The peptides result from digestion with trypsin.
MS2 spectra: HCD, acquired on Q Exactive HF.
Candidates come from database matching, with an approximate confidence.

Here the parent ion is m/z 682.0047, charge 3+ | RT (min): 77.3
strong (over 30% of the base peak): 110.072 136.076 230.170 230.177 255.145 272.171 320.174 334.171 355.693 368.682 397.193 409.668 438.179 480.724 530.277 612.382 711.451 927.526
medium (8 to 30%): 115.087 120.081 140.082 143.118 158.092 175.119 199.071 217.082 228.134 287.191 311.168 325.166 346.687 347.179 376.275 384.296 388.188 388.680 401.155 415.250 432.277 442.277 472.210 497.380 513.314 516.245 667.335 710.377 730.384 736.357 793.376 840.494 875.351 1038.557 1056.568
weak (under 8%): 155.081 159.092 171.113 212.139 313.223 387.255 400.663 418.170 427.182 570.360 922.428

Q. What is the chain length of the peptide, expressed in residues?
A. Its length is 17 residues.

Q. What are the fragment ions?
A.
  110.072 imm H
  530.277 b3+
  255.145 y2-NH3+
  230.170 intact tag
  409.668 b5++
  612.382 y6+
  334.171 b4++
  927.526 y9+
  272.171 y2+
  438.179 b6++
  711.451 y7+
  175.119 y1+
  513.314 y5+
  415.250 b2+
  1056.568 y10+
  442.277 y4+
  667.335 b4+
  143.118 internal GI-CO
  875.351 b6+
  840.494 y8+
  287.191 b1+
  1038.557 y10-H2O+
  217.082 internal ES
  158.092 y1-NH3+
  199.071 internal ES-H2O
  325.166 b4-H2O++
  228.134 internal VAG
  401.155 b5-NH3++
  387.255 a2+
  400.663 b5-H2O++
  171.113 internal GI

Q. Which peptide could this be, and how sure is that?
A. [+229.1629]-GQDHC[+47.9847]GIESEVVAGIPR (prob. 90%)